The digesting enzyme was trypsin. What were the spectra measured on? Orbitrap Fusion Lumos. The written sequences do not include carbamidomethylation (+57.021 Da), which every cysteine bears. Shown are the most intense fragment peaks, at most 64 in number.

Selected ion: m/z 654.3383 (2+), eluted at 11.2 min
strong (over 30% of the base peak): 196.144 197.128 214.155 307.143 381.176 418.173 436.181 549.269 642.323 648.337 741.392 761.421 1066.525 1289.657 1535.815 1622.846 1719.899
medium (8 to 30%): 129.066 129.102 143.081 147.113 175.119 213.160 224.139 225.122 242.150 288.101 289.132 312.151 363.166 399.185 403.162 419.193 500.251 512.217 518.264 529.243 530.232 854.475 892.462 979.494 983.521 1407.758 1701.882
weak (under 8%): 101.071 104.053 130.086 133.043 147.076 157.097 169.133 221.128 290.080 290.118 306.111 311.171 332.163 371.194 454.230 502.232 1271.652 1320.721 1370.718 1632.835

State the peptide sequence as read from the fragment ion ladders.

At charge 2+, a precursor m/z of 654.3383 gives a neutral mass of 1306.662 Da.

In the y series, reading runs from the C-terminus and begins at water plus a proton (19.018):
y1 147.113: +128.095 = K
y2 307.143: +160.030 = C(+57.02)
y3 436.181: +129.038 = E
y4 549.269: +113.088 = L/I
y5 648.337: +99.068 = V
y6 761.421: +113.084 = L/I
y7 892.462: +131.041 = M
y8 979.494: +87.032 = S
y9 1066.525: +87.031 = S
Whole peptide (MH+) minus the last y ion: 241.14 = possibly L/I + Q (order not shown)

These steps get as far as [gap 241.14]SSMLVLECK, leaving the gaps open. Leu and Ile weigh the same, so both are written L.

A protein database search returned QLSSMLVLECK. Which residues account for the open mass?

Gap 241.14 -> QL (241.143)
The whole peptide comes to 1306.662 Da, against 1306.662 measured.

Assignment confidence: 99%
Ion assignments: 147.113 -> y1, 307.143 -> y2, 436.181 -> y3, 549.269 -> y4, 648.337 -> y5, 761.421 -> y6, 892.462 -> y7, 979.494 -> y8, 1066.525 -> y9, 242.150 -> b2, 129.102 -> y1-18, 130.086 -> y1-17, 289.132 -> y2-18, 290.118 -> y2-17, 418.173 -> y3-18, 224.139 -> b2-18, 225.122 -> b2-17, 311.171 -> b3-18, 312.151 -> b3-17, 399.185 -> b4-17, 529.243 -> b5-18, 530.232 -> b5-17, 642.323 -> b6-18, 741.392 -> b7-18, 854.475 -> b8-18, 983.521 -> b9-18, 101.071 -> a1, 214.155 -> a2, 213.160 -> internal-LV, 288.101 -> internal-SSM-18, 290.080 -> internal-EC, 306.111 -> internal-SSM, 332.163 -> internal-SML, 403.162 -> internal-LEC, 419.193 -> internal-LSSM, 502.232 -> internal-VLEC, 104.053 -> imm(M), 133.043 -> imm(C(cam))